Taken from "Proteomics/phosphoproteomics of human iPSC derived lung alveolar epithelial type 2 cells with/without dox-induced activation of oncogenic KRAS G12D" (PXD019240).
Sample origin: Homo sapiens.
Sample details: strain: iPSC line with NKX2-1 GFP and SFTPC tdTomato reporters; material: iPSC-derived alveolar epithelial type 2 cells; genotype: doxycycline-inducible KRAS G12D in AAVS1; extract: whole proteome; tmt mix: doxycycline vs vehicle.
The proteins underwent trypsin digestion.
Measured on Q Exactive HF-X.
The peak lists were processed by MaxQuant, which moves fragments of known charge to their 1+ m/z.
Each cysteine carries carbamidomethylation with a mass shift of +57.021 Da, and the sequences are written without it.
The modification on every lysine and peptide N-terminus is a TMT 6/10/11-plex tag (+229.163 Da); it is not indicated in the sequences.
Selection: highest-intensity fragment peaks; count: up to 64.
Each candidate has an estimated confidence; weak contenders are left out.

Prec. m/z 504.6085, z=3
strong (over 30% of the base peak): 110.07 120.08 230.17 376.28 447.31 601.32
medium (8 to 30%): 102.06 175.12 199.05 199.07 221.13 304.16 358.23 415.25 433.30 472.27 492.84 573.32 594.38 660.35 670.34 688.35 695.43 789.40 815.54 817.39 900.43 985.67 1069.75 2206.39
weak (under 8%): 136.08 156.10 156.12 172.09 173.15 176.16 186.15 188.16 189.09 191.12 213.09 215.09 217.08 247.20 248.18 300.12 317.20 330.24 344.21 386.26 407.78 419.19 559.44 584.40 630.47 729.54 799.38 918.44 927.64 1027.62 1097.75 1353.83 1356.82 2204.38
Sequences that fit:
* QGGESETFAK (prob. 99%)
Modifications: only the fixed ones | Calculated monoisotopic mass: 1510.8033 Da | Error: +0.2 ppm | Matched intensity: 67% | Source protein: Mothers against decapentaplegic homolog 4 (SMAD4, Q13485) | Location: 28-37 | Species: Homo sapiens
Matched peaks: immonium E (102.06), immonium F (120.08), internal-ES-CO (189.09), internal-ES-H2O (199.07), internal-ES (217.08), whole tag (230.17), a1 (330.24), b1 (358.23), y1 (376.28), b2 (415.25), y2 (447.31), b3 (472.27), a4 (573.32), y3 (594.38), b4 (601.32), a5 (660.35), b5-H2O (670.34), b5 (688.35), y4 (695.43), a6 (789.40), b6-H2O (799.38), b6 (817.39), b7-H2O (900.43), b7 (918.44)